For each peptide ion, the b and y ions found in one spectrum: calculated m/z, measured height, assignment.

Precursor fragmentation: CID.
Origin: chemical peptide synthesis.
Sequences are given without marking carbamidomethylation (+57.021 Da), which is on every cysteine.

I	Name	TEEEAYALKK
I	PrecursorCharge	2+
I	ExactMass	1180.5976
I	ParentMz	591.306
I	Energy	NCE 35
231.098	36 b2
275.208	11 y2
347.218	1 y6²⁺
360.140	11 b3
388.292	12 y3
411.740	1 y7²⁺
459.329	30 y4
476.261	33 y8²⁺
489.183	9 b4
518.253	2 b9²⁺
540.782	15 y9²⁺
560.220	16 b5
622.392	32 y5
693.429	40 y6
723.283	19 b6
794.320	9 b7
822.472	46 y7
907.404	14 b8
951.515	100 y8
1035.499	7 b9
1080.557	2 y9
//

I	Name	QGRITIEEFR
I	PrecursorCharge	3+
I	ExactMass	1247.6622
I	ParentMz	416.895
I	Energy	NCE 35
175.119	45 y1
186.087	2 b2
226.119	4 y3²⁺
228.140	2 b4²⁺
278.664	5 b5²⁺
290.640	11 y4²⁺
322.187	29 y2
335.206	12 b6²⁺
342.188	4 b3
347.182	15 y5²⁺
451.230	48 y3
454.248	2 y7²⁺
455.272	19 b4
464.248	7 b8²⁺
532.298	11 y8²⁺
537.783	5 b9²⁺
556.320	10 b5
560.809	17 y9²⁺
580.273	100 y4
669.404	6 b6
693.357	12 y5
794.404	1 y6
798.447	1 b7
//

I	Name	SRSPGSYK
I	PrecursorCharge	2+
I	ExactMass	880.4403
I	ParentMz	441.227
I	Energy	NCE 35
147.113	17 y1
214.616	1 b4²⁺
243.127	1 b5²⁺
244.140	10 b2
276.145	1 y5²⁺
286.643	4 b6²⁺
310.176	20 y2
331.172	9 b3
368.175	7 b7²⁺
397.208	13 y3
397.711	13 y7²⁺
428.225	3 b4
454.230	3 y4
485.247	11 b5
551.282	12 y5
572.279	53 b6
638.314	20 y6
735.342	100 b7
794.416	1 y7
//

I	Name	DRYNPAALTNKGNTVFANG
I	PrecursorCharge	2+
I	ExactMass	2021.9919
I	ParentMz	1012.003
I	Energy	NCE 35
408.188	4 y4
435.199	4 b3
454.235	2 y9²⁺
507.256	5 y5
511.257	4 y10²⁺
549.242	29 b4
608.304	6 y6
618.323	3 y12²⁺
646.294	4 b5
651.333	5 b12²⁺
689.360	13 y14²⁺
708.355	5 b13²⁺
717.331	33 b6
722.347	5 y7
779.368	9 y8
788.369	53 b7
794.908	16 y16²⁺
808.413	19 b15²⁺
876.439	12 y17²⁺
881.947	17 b16²⁺
901.453	79 b8
907.463	16 y9
917.466	28 b17²⁺
954.490	100 y18²⁺
974.487	73 b18²⁺
1002.500	45 b9
1021.506	6 y10
1116.543	23 b10
1122.554	21 y11
1235.638	13 y12
1244.638	38 b11
1301.660	6 b12
1306.675	11 y13
1377.712	2 y14
1415.703	10 b13
1474.765	10 y15
1516.750	4 b14
1588.808	3 y16
1615.819	10 b15
1751.871	2 y17
1762.887	1 b16
1833.924	1 b17
1907.972	1 y18
//

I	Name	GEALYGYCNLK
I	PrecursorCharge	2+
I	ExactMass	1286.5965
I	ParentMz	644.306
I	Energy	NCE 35
187.071	4 b2
258.108	17 b3
260.197	1 y2
349.171	1 y5²⁺
371.193	17 b4
374.240	5 y3
459.213	6 y7²⁺
534.256	50 b5
534.270	50 y4
551.273	16 y9²⁺
591.277	8 b6
615.795	1 y10²⁺
697.334	16 y5
754.341	100 b7
754.355	100 y6
914.371	4 b8
917.419	83 y7
1028.414	1 b9
1030.503	9 y8
1101.540	4 y9
1141.498	6 b10
//

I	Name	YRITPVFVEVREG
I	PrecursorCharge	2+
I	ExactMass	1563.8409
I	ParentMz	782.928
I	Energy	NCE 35
320.172	11 b2
361.183	3 y3
365.716	1 b6²⁺
418.219	1 y7²⁺
433.256	2 b3
439.250	2 b7²⁺
460.251	82 y4
488.784	4 b8²⁺
516.280	3 y9²⁺
534.303	6 b4
553.306	3 b9²⁺
566.803	1 y10²⁺
589.294	7 y5
602.840	1 b10²⁺
623.346	1 y11²⁺
631.356	1 b5
680.890	27 b11²⁺
688.362	7 y6
701.396	5 y12²⁺
730.425	11 b6
745.412	14 b12²⁺
835.431	13 y7
877.493	15 b7
934.499	3 y8
976.561	15 b8
1031.552	53 y9
1105.604	100 b9
1132.600	22 y10
1204.672	8 b10
1245.684	33 y11
1360.774	1 b11
1401.785	1 y12
1489.816	1 b12
//